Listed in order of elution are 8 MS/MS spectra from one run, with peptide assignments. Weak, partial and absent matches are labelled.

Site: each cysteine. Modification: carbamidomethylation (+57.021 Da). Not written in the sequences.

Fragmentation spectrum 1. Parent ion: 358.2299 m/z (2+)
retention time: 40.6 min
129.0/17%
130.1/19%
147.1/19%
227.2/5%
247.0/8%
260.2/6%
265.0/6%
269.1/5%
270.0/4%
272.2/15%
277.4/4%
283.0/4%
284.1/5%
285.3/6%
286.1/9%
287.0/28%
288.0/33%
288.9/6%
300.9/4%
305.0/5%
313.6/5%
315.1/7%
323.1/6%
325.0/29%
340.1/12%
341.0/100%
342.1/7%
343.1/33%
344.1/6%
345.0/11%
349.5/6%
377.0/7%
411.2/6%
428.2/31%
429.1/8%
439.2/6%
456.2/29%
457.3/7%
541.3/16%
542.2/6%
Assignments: none
Match: not identified

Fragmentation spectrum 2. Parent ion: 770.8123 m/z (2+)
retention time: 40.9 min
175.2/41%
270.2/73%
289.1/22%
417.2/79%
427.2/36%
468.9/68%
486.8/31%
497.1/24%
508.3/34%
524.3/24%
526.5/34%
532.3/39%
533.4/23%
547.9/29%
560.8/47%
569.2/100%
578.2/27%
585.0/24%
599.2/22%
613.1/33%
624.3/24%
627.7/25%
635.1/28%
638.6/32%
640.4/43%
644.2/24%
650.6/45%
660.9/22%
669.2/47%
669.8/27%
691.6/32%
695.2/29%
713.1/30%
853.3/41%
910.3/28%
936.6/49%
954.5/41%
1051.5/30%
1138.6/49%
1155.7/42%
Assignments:
289.1  y2+ +NR
417.2  y4+ +GA
532.3  y5+ +D
669.2  y6+ +H
627.7  y11++
853.3  y8-H3PO4+
427.2  y8-H3PO4++
954.5  y9-H3PO4+
1155.7  y11-H3PO4+
270.2  b3-H2O+
175.2  y1+ or b2+
578.2  y11-H3PO4++ or b12-H3PO4++
635.1  b13-H3PO4++ or y12-H3PO4++
Match: SSISNTS(ph)DHDGANR
Confidence in the match: probable
PTMs: phosphorylation on S7 | Elemental formula: C55H90N21O29P | Error: +9.7 ppm

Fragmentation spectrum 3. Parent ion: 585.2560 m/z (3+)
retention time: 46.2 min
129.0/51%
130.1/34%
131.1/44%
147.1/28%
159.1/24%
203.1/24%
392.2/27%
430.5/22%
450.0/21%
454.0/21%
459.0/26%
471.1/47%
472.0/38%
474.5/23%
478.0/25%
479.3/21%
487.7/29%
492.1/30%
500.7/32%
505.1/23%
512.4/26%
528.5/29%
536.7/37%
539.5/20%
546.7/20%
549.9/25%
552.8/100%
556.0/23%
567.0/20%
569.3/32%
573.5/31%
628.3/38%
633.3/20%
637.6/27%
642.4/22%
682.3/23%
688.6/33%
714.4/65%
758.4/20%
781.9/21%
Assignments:
147.1  y1+ +K
159.1  b2+ +SA
450.0  b9++
682.3  b13++
536.7  b15+++ +ED
758.4  y7-H3PO4+
637.6  y12-H3PO4++
633.3  b13-H3PO4++
131.1  a2+
714.4  y5+ or b7+
552.8  precursor-H3PO4+++
Match: SASHESDLAAARS(ph)EDK
Confidence in the match: likely

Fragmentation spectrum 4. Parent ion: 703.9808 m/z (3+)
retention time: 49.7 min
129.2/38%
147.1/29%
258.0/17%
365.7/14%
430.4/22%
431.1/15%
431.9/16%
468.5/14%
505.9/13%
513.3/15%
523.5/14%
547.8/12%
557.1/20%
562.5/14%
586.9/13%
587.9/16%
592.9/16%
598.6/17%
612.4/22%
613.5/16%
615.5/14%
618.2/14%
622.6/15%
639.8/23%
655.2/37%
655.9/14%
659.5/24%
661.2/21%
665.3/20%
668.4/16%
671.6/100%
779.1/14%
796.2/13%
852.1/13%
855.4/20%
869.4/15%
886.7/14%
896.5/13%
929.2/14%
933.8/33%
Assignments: none
Match: none found

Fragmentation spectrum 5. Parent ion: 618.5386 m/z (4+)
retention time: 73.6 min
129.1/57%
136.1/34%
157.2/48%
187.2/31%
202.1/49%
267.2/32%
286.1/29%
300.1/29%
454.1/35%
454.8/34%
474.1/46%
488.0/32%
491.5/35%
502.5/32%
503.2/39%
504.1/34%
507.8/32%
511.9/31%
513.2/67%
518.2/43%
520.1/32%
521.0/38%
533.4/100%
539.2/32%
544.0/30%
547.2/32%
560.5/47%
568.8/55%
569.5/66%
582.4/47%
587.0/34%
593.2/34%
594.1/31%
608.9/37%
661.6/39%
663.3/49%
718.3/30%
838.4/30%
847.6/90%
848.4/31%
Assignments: none
Match: not identified

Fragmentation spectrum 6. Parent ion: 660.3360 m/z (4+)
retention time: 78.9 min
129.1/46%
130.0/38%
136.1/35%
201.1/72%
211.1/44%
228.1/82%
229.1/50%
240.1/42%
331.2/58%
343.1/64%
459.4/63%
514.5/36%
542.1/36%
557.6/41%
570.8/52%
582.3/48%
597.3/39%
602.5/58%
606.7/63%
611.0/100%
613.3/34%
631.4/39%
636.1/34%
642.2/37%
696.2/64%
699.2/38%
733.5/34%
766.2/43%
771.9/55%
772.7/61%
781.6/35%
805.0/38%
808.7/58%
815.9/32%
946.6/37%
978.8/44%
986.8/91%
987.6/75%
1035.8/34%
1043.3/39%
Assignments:
331.2  y3+ +PSK
459.4  y4+ +K
631.4  y6+ +GD
946.6  y9+ +SEV
978.8  y17++
1035.8  y18++ +N
766.2  y20+++ +LI
228.1  b2+ +VQ
343.1  b3+ +D
129.1  y1-H2O+
636.1  precursor-H3PO4++++
Match: VQDLINDLSKQET(ph)KSEVGDKPSK
Confidence in the match: possible
Runners-up: VQDLINDLS(ph)KQETKSEVGDKPSK - unlikely; VQDLINDLSKQETKS(ph)EVGDKPSK - unlikely
Positional isomers that this scan does not fully resolve.

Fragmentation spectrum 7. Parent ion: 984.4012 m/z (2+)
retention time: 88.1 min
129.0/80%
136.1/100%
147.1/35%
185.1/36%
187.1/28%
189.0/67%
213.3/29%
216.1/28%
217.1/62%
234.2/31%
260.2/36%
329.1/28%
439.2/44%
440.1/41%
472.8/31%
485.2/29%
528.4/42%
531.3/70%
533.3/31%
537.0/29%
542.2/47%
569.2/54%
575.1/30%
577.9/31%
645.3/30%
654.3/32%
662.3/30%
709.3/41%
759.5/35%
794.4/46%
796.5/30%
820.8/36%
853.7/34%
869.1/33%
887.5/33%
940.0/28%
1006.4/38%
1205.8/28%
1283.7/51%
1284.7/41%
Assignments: none
Match: not identified

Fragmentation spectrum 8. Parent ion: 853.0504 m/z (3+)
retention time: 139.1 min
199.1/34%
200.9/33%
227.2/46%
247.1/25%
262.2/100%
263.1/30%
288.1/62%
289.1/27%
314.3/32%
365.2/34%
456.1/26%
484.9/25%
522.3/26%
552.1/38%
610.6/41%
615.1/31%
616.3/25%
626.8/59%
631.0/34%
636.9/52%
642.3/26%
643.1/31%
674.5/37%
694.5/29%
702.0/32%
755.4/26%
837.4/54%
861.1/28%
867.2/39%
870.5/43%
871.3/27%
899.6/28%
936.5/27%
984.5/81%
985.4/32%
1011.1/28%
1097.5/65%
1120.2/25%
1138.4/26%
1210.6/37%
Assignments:
262.2  y2+ +SR
755.4  y6+
870.5  y7+ +D
984.5  y8+ +N
1097.5  y9+ +L
1210.6  y10+ +L
674.5  b12++
837.4  b8-H3PO4+
936.5  b9-H3PO4+
985.4  y8+ M+1
Match: S(ph)FVGTAEYVSPELLNDNYTDSR
Confidence in the match: possible
Runners-up: SFVGTAEYVS(ph)PELLNDNYTDSR - unlikely; SFVGT(ph)AEYVSPELLNDNYTDSR - unlikely
Positional isomers that this scan does not fully resolve.

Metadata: Sample species: Saccharomyces cerevisiae. The peptides result from digestion with trypsin. Note that the instrument was Orbitrap Fusion Lumos. Fragment tolerance: 0.5 m/z.